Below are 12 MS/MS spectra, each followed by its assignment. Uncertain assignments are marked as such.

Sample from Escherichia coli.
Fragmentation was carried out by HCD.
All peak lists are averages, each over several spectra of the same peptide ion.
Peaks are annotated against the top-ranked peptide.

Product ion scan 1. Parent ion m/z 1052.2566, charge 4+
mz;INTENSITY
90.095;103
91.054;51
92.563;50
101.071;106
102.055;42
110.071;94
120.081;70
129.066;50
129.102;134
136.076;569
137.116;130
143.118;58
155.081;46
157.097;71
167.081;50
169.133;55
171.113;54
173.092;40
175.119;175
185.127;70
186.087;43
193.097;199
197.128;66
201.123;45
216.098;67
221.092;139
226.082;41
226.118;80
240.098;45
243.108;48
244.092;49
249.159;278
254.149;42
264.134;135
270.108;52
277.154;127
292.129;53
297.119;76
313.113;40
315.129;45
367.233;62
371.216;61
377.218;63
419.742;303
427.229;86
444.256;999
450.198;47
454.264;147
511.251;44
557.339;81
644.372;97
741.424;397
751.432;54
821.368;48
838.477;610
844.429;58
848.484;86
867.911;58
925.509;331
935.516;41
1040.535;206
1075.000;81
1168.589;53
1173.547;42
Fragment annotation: 101.071 [imm(Q)], 102.055 [imm(E)], 120.081 [imm(F)], 129.102 [VG-28 internal], 136.076 [imm(Y)], 143.118 [LG-28 internal], 155.081 [TA-18 internal], 157.097 [VG internal], 171.113 [LG internal], 173.092 [TA internal], 175.119 [y1], 186.087 [NA internal], 201.123 [SI internal], 216.098 [TN internal], 243.108 [NQ internal], 244.092 [QD internal], 249.159 [a2], 277.154 [b2], 297.119 [NAE-18 internal], 315.129 [NAE internal], 371.216 [y7(2+)], 419.742 [y8(2+)], 427.229 [y4-17], 444.256 [y4], 450.198 [YTNA internal], 557.339 [y5], 644.372 [y6], 741.424 [y7], 821.368 [b7], 838.477 [y8], 925.509 [y9], 1040.535 [y10], 1168.589 [y11]
Possible sequences:
1. IYTNAEELVGKPFRDLGEVSGDSC(cam)QASNQDSPPSIPTAR [0.90]
PTMs: carbamidomethylation on C24
Chemical formula: C178H281N51O65S
Protein match: Outer membrane lipoprotein RcsF (rcsF, P69411)
Location: 51-89
Taxon: Escherichia coli

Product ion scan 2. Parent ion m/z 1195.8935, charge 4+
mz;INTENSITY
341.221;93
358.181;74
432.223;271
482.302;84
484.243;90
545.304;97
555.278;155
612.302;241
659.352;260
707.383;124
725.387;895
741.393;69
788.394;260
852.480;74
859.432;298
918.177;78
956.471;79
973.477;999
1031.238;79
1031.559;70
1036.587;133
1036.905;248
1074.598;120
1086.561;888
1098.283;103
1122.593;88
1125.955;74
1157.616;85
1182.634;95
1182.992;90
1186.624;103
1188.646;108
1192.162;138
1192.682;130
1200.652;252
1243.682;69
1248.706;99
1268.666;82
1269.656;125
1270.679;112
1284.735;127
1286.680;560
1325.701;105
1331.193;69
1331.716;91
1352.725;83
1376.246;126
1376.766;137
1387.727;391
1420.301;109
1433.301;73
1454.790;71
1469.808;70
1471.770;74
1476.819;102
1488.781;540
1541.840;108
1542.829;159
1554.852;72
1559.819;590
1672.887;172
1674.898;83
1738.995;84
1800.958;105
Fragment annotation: 341.221 [LIN internal], 432.223 [y3], 545.304 [y4], 555.278 [b6], 612.302 [b7], 659.352 [y5], 707.383 [b8-18], 725.387 [b8], 788.394 [y6], 859.432 [y7], 973.477 [y8], 1036.905 [b32(3+)], 1074.598 [b33(3+)], 1086.561 [y9], 1098.283 [b34(3+)], 1182.634 [y10-17], 1243.682 [b25(2+)], 1268.666 [y11-18], 1269.656 [y11-17], 1270.679 [y11-17 isotope], 1286.680 [y11], 1352.725 [y39(3+)], 1387.727 [y12], 1488.781 [y13], 1554.852 [b32(2+)], 1559.819 [y14], 1672.887 [y15], 1800.958 [y17]
Possible sequences:
1. IGADPTGLPFN(deam)SVIALELHGGKPLSPLVNAGAIATTSLINAENIEQR [0.70]
2. IGADPTGLPFNSVIALELHGGKPLSPLVN(deam)AGAIATTSLINAENIEQR [0.20]

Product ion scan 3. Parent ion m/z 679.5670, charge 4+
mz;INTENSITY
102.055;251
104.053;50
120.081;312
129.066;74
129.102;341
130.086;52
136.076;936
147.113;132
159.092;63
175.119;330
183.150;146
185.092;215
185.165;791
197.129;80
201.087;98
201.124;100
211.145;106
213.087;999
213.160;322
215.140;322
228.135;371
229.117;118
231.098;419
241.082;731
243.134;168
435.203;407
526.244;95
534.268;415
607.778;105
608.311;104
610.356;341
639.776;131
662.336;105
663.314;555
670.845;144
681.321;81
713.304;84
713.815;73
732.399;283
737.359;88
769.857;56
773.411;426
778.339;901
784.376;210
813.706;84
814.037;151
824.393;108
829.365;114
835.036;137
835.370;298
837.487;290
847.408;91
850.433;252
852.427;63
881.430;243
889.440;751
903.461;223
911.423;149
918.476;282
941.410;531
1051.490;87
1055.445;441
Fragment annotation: 102.055 [imm(E)], 104.053 [imm(M)], 120.081 [imm(F)], 136.076 [imm(Y)], 175.119 [y1], 185.165 [a2], 213.160 [b2], 607.778 [y11-64(2+)], 608.311 [y5], 639.776 [y11(2+)], 681.321 [y12-64(2+)], 713.304 [y12(2+)], 713.815 [y12(2+) isotope], 737.359 [y6], 769.857 [y13(2+)], 824.393 [y7], 835.036 [y21(3+)], 835.370 [y14(2+)], 881.430 [b8-18], 911.423 [y8], 1051.490 [y10-64]
Possible sequences:
1. IVEENGEKFMLFYGM(ox)SSESAM(ox)KR [0.90]
PTMs: oxidation on M15 and oxidation on M21
Chemical formula: C117H183N29O39S3
Protein match: GMP reductase (guaC, P60560)
Location: 255-277
Taxon: Escherichia coli

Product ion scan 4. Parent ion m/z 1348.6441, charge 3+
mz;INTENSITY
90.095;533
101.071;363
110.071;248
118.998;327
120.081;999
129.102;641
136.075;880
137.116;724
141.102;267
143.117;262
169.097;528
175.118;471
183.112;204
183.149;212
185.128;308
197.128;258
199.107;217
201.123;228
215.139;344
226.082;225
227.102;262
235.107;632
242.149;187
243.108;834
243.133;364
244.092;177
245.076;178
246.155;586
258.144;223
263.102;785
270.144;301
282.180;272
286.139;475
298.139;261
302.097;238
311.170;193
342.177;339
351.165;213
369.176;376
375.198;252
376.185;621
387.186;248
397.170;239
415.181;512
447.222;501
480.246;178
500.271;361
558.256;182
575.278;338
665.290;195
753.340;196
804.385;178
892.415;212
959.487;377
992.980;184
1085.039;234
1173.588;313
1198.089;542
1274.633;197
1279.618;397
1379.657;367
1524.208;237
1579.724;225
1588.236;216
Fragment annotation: 101.071 [imm(Q)], 136.075 [imm(Y)], 175.118 [y1], 215.139 [a2], 243.133 [b2], 246.155 [y2], 258.144 [SVA internal], 286.139 [DGI internal], 298.139 [PEA internal], 302.097 [EDG internal], 342.177 [NQV internal], 375.198 [y3], 387.186 [a4], 397.170 [b4-18], 415.181 [b4], 480.246 [y8(2+)], 575.278 [y5], 753.340 [b7-17], 804.385 [y13(2+)], 959.487 [y8], 992.980 [y16(2+)], 1085.039 [y18(2+)], 1198.089 [y20(2+)], 1279.618 [y21(2+)], 1379.657 [y23(2+)], 1524.208 [y26(2+)], 1579.724 [y27-17(2+)], 1588.236 [y27(2+)]
Possible sequences:
1. IEDGINQVQCSVAEYPEAITYLLEQYDRVEAEEAR [0.90]
PTMs: none
Chemical formula: C175H271N45O63S
Protein match: RNA polymerase sigma factor RpoD (rpoD, P00579)
Location: 123-157
Taxon: Escherichia coli

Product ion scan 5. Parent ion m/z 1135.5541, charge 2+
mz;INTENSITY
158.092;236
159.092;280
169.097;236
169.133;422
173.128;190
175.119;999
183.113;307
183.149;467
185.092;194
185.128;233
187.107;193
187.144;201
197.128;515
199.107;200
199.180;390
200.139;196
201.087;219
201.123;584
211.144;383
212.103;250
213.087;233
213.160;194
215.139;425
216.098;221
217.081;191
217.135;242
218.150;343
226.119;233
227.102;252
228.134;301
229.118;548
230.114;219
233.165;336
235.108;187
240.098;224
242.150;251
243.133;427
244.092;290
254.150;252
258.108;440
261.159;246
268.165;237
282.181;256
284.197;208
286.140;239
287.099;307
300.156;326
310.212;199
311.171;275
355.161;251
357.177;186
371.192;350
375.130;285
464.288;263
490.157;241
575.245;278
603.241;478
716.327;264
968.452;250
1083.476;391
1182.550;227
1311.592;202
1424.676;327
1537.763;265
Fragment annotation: 200.139 [y2-18], 201.123 [a2], 218.150 [y2], 229.118 [b2], 284.197 [GII internal], 286.140 [b3], 287.099 [DGN internal], 375.130 [VN(deam)C(cam) internal], 464.288 [y4], 603.241 [b6-17], 716.327 [b7-17], 968.452 [y8], 1083.476 [y9], 1182.550 [y10], 1311.592 [y11], 1424.676 [y12], 1537.763 [y13]
Possible sequences:
1. IDGNYGIILEVN(deam)C(cam)QTDFVAK [0.99]
PTMs: deamidation on N12 and carbamidomethylation on C13
Chemical formula: C100H156N24O34S
Protein match: Elongation factor Ts (tsf, P0A6P1)
Location: 66-85
Taxon: Escherichia coli

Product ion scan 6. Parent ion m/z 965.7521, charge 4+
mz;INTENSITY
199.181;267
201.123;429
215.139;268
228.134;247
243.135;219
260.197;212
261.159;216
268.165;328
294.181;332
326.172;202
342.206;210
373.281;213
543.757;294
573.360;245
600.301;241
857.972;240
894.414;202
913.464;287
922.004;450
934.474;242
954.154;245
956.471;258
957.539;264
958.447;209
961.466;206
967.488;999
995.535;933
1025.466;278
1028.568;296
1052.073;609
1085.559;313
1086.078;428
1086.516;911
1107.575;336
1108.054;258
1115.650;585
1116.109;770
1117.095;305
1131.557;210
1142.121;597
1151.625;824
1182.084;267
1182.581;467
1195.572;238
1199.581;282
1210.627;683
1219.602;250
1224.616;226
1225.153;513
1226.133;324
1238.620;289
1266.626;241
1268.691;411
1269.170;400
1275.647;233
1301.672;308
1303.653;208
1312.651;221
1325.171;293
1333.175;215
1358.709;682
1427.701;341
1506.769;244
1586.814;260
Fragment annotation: 201.123 [a2], 228.134 [VGA internal], 342.206 [b3], 894.414 [y7], 957.539 [b18(2+)], 961.466 [p-17(4+)], 1025.466 [y8], 1052.073 [y20(2+)], 1085.559 [b21(2+)], 1086.078 [b21(2+) isotope], 1115.650 [b10-18], 1142.121 [b22(2+)], 1182.084 [b23-17(2+)], 1182.581 [b23-17(2+) isotope], 1195.572 [y10], 1238.620 [b24-17(2+)], 1266.626 [y11], 1303.653 [y12-64], 1333.175 [b26(2+)]
Possible sequences:
1. IDLHIKDLANALDTSHGVGAQLPLTAAVMEMM(ox)QALR [0.45]
2. IDLHIKDLANALDTSHGVGAQLPLTAAVMEM(ox)MQALR [0.35]
3. IDLHIKDLANALDTSHGVGAQLPLTAAVM(ox)EMMQALR [0.05]
Protein match: 2-hydroxy-3-oxopropionate reductase (garR, P0ABQ2)
Location: 233-268
Taxon: Escherichia coli

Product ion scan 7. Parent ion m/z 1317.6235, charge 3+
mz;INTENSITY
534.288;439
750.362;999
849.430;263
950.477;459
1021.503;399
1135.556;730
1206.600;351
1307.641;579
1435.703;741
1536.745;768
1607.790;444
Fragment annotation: 534.288 [y5], 750.362 [y7], 849.430 [y8], 950.477 [y9], 1135.556 [y11], 1206.600 [y12], 1307.641 [y13], 1435.703 [y15], 1536.745 [y16], 1607.790 [y17]
Possible sequences:
1. ITGGDNDGKYYAVTVANDGTVTMATGATANATVTDANTTK [0.90]
PTMs: none
Chemical formula: C164H264N46O65S
Protein match: Flagellin (fliC, P04949)
Location: 236-275
Taxon: Escherichia coli

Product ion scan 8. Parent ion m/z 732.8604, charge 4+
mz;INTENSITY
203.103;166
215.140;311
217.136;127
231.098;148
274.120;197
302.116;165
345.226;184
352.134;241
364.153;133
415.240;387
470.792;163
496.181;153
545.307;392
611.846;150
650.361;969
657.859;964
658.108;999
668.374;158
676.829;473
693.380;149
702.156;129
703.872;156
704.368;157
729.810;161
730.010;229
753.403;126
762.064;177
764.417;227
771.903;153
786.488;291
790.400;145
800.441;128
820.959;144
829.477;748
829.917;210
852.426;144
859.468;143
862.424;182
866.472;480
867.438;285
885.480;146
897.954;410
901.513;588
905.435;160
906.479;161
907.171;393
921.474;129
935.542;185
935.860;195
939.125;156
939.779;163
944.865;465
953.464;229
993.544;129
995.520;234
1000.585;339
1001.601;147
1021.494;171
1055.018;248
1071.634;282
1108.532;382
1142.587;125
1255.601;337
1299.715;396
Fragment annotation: 215.140 [b2], 345.226 [y3], 364.153 [SEF internal], 496.181 [HN(deam)QD internal], 545.307 [y5], 650.361 [y12(2+)], 771.903 [y14(2+)], 786.488 [y7], 790.400 [y20(3+)], 862.424 [y22(3+)], 897.954 [y16(2+)], 901.513 [y8], 905.435 [y23(3+)], 939.125 [y24(3+)], 953.464 [y17-17(2+)], 1000.585 [y9], 1001.601 [y9 isotope], 1055.018 [y18(2+)], 1299.715 [y12]
Possible sequences:
1. ITESEFLWQHN(deam)QDPMAVDKLAEGIR [0.99]
PTMs: deamidation on N11
Chemical formula: C129H198N34O42S
Protein match: Transaldolase B (talB, P0A870)
Location: 276-300
Taxon: Escherichia coli

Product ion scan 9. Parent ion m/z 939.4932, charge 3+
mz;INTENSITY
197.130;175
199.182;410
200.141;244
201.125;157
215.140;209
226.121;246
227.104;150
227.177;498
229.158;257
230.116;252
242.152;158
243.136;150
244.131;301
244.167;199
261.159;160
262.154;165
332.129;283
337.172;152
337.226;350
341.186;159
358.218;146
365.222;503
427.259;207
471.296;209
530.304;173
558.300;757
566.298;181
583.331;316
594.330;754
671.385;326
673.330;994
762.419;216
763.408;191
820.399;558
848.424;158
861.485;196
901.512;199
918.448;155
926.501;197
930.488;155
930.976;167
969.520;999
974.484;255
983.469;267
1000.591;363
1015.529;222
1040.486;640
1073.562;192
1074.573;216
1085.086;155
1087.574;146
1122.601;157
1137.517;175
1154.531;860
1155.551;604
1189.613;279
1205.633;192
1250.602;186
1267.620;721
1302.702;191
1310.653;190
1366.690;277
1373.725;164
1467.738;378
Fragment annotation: 197.130 [IT-18 internal], 199.182 [a2], 201.125 [TV internal], 215.140 [IT internal], 226.121 [PQ internal], 227.177 [b2], 243.136 [EI internal], 262.154 [y2], 332.129 [MAE internal], 337.172 [y6(2+)], 358.218 [b3], 530.304 [a5], 558.300 [b5], 566.298 [PSPLGN internal], 671.385 [b6], 673.330 [y6], 820.399 [y7], 983.469 [y8], 1040.486 [y9], 1073.562 [y20(2+)], 1137.517 [y10-17], 1154.531 [y10], 1155.551 [y10 isotope], 1250.602 [y11-17], 1267.620 [y11], 1366.690 [y12], 1467.738 [y13]
Possible sequences:
1. IIMAEIPSPLGNITVINGYFPQGESR [0.99]
PTMs: none
Chemical formula: C127H202N32O38S

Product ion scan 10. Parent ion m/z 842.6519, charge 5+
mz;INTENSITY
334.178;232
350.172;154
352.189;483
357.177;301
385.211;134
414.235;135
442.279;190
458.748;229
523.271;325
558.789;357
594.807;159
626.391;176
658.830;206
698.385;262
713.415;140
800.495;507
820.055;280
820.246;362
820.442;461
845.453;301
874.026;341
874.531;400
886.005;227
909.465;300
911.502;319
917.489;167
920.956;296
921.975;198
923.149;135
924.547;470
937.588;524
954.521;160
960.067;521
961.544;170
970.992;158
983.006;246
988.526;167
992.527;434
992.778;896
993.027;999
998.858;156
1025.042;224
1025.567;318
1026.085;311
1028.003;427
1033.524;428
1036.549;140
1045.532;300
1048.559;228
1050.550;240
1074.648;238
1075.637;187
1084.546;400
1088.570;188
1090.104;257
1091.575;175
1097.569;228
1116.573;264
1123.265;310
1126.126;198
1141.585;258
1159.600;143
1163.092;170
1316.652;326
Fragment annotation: 414.235 [b4], 626.391 [b6], 713.415 [b7], 909.465 [y15(2+)], 911.502 [y7], 923.149 [y23(3+)], 983.006 [y16(2+)], 1033.524 [y17(2+)], 1048.559 [y8], 1088.570 [y18-18(2+)], 1097.569 [y18(2+)], 1159.600 [y9-17], 1163.092 [y19(2+)]
Possible sequences:
1. IKGDLVSKPYIDITLN(deam)LMKTFGVEIENQHYQQFVVK [0.90]
PTMs: deamidation on N16
Chemical formula: C194H306N46O56S
Protein match: 3-phosphoshikimate 1-carboxyvinyltransferase (aroA, P0A6D3)
Location: 191-226
Taxon: Escherichia coli

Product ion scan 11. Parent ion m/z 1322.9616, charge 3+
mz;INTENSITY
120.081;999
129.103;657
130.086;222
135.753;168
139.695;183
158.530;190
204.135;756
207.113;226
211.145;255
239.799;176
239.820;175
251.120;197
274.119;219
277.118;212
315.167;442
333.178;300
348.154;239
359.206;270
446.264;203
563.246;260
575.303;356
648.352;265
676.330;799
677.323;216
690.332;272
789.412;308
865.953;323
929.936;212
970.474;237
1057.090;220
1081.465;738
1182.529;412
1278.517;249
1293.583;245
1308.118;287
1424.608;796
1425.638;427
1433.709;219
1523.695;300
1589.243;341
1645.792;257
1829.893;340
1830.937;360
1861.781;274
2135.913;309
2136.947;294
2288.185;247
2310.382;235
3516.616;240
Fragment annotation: 120.081 [imm(F)], 129.103 [y1-18], 130.086 [y1-17], 204.135 [y2], 211.145 [PL internal], 277.118 [FE internal], 315.167 [y3-18], 333.178 [y3], 348.154 [FEA internal], 446.264 [y4], 575.303 [y5], 676.330 [b7], 677.323 [b7 isotope], 690.332 [y6], 789.412 [b8], 1081.465 [y10], 1182.529 [y11], 1293.583 [y12-17], 1425.638 [y13], 1830.937 [b17], 2136.947 [y19]
Possible sequences:
1. IGSFEAALLAYVDR(cit)DHAPLMQEIN(deam)QTGGYNDEIEGK [0.80]
2. IGSFEAALLAYVDRDHAPLMQ(deam)EIN(deam)QTGGYNDEIEGK [0.05]
Protein match: ATP synthase subunit alpha (atpA, P0ABB0)
Location: 464-499
Taxon: Escherichia coli

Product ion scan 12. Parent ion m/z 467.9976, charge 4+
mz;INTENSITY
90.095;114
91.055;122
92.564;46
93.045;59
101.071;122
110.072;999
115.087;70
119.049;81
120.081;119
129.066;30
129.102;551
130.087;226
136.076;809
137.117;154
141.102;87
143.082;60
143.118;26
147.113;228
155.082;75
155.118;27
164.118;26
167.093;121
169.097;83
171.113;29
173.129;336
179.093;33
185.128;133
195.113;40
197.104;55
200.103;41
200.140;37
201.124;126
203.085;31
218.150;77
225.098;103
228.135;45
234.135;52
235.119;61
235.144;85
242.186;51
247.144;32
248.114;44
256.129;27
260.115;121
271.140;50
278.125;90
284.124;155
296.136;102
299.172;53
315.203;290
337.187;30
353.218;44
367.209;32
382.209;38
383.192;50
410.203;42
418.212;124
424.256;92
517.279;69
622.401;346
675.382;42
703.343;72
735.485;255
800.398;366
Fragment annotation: 101.071 [imm(Q)], 110.072 [imm(H)], 115.087 [AA-28 internal], 129.102 [y1-18], 130.087 [y1-17], 136.076 [imm(Y)], 141.102 [PA-28 internal], 143.082 [AA internal], 143.118 [VA-28 internal], 147.113 [y1], 155.082 [PG internal], 169.097 [PA internal], 171.113 [VA internal], 197.104 [SH-28 internal], 200.103 [AQ internal], 200.140 [y2-18], 201.124 [y2-17], 203.085 [VC internal], 218.150 [y2], 225.098 [SH internal], 235.119 [HP internal], 242.186 [b2], 271.140 [AAQ internal], 278.125 [ASH-18 internal], 284.124 [PGE internal], 296.136 [ASH internal], 315.203 [y3], 383.192 [PGEV internal], 418.212 [y4], 517.279 [y5], 675.382 [b6], 703.343 [y7], 800.398 [y8]
Possible sequences:
1. IKAAQYVASHPGEVCPAK [0.99]
PTMs: none
Chemical formula: C83H133N23O24S
Protein match: Alkyl hydroperoxide reductase C (ahpC, P0AE08)
Location: 152-169
Taxon: Escherichia coli